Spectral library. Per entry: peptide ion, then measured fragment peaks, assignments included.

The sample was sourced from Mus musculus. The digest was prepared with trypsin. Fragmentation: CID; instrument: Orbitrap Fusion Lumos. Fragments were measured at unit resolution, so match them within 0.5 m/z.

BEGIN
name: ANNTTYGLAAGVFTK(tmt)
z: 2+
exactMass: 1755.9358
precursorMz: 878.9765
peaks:
376.4	132 = y1
477.3	192 = y2
484.2	46 = b5-H2O
624.3	693 = y3
629.1	47
630.2	53
631.2	48
647.3	65 = b6-H2O
648.1	66 = b6-NH3
665.2	69 = b6
679.1	30 = y11^2
723.4	195 = y4
774.7	29
779.4	35
780.4	1000 = y5
781.4	81 = y5 13C
783.1	30
786.5	33 = y13^2
792.3	30
799.3	44
800.1	44
801.1	35
807.4	34 = a8
817.3	137 = b8-H2O
818.2	289
819.2	33
833.6	30 = y6-H2O
835.4	115 = b8
844.0	60
846.7	41
847.6	73
850.2	32
851.4	783 = y6
852.4	48 = y6 13C
853.2	90
861.1	298
864.7	32
870.0	320 = parent-H2O^2
871.4	31
888.3	117
889.3	164 = b9-NH3
904.8	33
906.4	140 = b9
922.5	733 = y7
923.5	49 = y7 13C
942.2	54
959.4	106 = b10-H2O
960.4	239 = b10-NH3
977.5	260 = b10
1016.7	78
1034.3	74
1035.5	94 = y8
1092.8	555 = y9
1097.4	36
1115.4	85
1116.4	125 = b12-NH3
1133.6	253 = b12
1255.7	310 = y10
1263.5	62 = b13-NH3
1280.6	94 = b13
1356.8	98 = y11
1363.7	45 = b14-H2O
1364.6	40
1381.7	150 = b14
END
ID confidence: near certain, 99%